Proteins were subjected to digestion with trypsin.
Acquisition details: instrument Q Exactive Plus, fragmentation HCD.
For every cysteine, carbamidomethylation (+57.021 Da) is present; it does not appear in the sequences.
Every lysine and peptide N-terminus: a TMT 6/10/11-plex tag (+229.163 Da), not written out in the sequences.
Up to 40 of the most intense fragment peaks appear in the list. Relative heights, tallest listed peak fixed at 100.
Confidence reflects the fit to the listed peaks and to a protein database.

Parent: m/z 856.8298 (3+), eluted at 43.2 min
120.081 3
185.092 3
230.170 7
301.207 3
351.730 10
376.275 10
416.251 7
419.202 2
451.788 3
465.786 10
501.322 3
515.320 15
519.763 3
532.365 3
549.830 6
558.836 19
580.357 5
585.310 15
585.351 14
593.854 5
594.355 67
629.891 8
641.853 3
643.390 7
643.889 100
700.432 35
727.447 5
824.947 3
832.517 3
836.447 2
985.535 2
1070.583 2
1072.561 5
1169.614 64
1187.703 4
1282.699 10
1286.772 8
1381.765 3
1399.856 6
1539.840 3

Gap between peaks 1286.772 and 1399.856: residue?
The gap amounts to 113.084; the matching residue is leucine or isoleucine (L/I) at residue mass 113.084.

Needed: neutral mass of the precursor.
Multiplying (m/z − 1.00728) by 3 gives a neutral mass of 2567.468 Da.

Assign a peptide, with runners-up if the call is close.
{"KDEVVSAVIPSEETRPQIL": "very strong, 99%"}

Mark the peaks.
727.447 y6, 985.535 y8, 1072.561 y9, 1169.614 y10, 585.310 y10++, 1282.699 y11, 641.853 y11++, 1381.765 y12, 1539.840 y14, 351.730 b2++, 416.251 b3++, 465.786 b4++, 515.320 b5++, 558.836 b6++, 1187.703 b7, 594.355 b7++, 1286.772 b8, 643.889 b8++, 1399.856 b9, 700.432 b9++, 549.830 b6-H2O++, 585.351 b7-H2O++, 185.092 int PS, 230.170 cleaved tag